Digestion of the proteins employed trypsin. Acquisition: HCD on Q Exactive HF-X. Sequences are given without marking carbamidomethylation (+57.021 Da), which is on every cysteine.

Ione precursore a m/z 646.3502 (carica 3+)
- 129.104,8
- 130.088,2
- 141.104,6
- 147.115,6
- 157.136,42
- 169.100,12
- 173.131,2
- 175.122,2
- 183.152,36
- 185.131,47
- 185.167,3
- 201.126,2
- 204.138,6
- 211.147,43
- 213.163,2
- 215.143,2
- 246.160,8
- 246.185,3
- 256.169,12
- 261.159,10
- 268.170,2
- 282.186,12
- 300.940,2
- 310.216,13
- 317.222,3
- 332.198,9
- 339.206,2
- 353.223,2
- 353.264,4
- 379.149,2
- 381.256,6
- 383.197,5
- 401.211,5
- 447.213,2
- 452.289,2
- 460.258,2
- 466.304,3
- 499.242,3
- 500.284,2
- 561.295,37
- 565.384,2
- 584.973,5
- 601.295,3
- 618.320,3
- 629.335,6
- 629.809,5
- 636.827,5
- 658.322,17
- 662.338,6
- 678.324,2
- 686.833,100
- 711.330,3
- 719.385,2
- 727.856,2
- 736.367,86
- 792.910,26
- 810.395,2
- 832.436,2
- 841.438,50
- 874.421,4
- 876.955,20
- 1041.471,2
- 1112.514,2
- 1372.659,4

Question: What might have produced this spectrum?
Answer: AIAPLVGGGGGGRPDMAQAGGK
Estimated confidence: firm

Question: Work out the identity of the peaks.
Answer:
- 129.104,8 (y1-H2O)
- 130.088,2 (y1-NH3)
- 141.104,6 (internal-AP-CO)
- 147.115,6 (y1)
- 157.136,42 (a2)
- 169.100,12 (internal-AP)
- 173.131,2 (?)
- 175.122,2 (?)
- 183.152,36 (internal-PL-CO)
- 185.131,47 (b2)
- 185.167,3 (internal-LV-CO)
- 201.126,2 (?)
- 204.138,6 (y2)
- 211.147,43 (internal-PL)
- 213.163,2 (internal-LV)
- 215.143,2 (?)
- 246.160,8 (?)
- 246.185,3 (?)
- 256.169,12 (b3)
- 261.159,10 (y3)
- 268.170,2 (?)
- 282.186,12 (internal-IAP)
- 300.940,2 (?)
- 310.216,13 (internal-PLV)
- 317.222,3 (?)
- 332.198,9 (y4)
- 339.206,2 (?)
- 353.223,2 (b4)
- 353.264,4 (?)
- 379.149,2 (?)
- 381.256,6 (internal-APLV)
- 383.197,5 (?)
- 401.211,5 (?)
- 447.213,2 (?)
- 452.289,2 (?)
- 460.258,2 (y5)
- 466.304,3 (?)
- 499.242,3 (?)
- 500.284,2 (?)
- 561.295,37 (y19+++)
- 565.384,2 (b6)
- 584.973,5 (y20+++)
- 601.295,3 (y13++)
- 618.320,3 (?)
- 629.335,6 (?)
- 629.809,5 (y14++)
- 636.827,5 (?)
- 658.322,17 (y15++)
- 662.338,6 (y7)
- 678.324,2 (y16-NH3++)
- 686.833,100 (y16++)
- 711.330,3 (?)
- 719.385,2 (?)
- 727.856,2 (y17-NH3++)
- 736.367,86 (y17++)
- 792.910,26 (y18++)
- 810.395,2 (?)
- 832.436,2 (y19-H2O++)
- 841.438,50 (y19++)
- 874.421,4 (y9)
- 876.955,20 (y20++)
- 1041.471,2 (?)
- 1112.514,2 (?)
- 1372.659,4 (y16)